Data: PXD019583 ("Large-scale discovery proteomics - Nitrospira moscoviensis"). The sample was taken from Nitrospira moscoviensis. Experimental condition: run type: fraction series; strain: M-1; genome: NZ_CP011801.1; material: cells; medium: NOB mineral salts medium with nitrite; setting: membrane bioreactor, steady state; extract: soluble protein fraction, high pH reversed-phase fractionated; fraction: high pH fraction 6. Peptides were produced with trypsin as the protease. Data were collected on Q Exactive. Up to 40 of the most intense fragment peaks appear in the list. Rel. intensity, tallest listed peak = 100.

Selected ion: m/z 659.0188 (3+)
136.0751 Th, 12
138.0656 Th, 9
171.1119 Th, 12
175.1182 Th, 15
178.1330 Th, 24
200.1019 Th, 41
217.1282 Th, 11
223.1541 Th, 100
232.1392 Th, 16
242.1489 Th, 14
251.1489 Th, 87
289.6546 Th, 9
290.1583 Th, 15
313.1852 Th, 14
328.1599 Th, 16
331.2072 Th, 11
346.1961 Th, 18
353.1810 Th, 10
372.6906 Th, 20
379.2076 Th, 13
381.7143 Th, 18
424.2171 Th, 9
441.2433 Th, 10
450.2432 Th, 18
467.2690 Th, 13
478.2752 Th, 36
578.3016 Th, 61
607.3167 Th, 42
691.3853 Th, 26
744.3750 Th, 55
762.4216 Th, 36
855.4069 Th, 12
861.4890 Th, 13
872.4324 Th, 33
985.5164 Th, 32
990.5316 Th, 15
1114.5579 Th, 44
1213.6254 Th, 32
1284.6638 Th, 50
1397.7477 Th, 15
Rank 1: HLGAAQIAVELQHEFVGR
Est. probability: 99%
Modified residues: none
Chemical formula: C88H139N27O25
Calculated monoisotopic mass: 1974.0435 Da
Bond coverage: 15 of 17
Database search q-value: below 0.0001
From protein: Uncharacterized protein (NITMOv2_4428, A0A0K2GIL4)
Precursor neutral mass: 1974.035 Da
Residues whose order the peaks leave open: H1-L2, G3-A4
Fragment assignments: 171.11 internal LG | 175.12 y1 | 200.10 internal AQ | 223.15 a2 | 232.14 y2 | 242.15 internal QI | 251.15 b2 | 289.65 b6²⁺ | 290.16 b3-H2O | 313.19 internal AQI | 328.16 internal GAAQ | 331.21 y3 | 346.20 b7²⁺ | 372.69 y6²⁺ | 379.21 b4 | 381.71 b8²⁺ | 450.24 b5 | 478.28 y4 | 578.30 b6 | 607.32 y5 | 691.39 b7 | 744.38 y6 | 762.42 b8 | 855.41 y7-NH3 | 861.49 b9 | 872.43 y7 | 985.52 y8 | 990.53 b10 | 1114.56 y9 | 1213.63 y10 | 1284.66 y11 | 1397.75 y12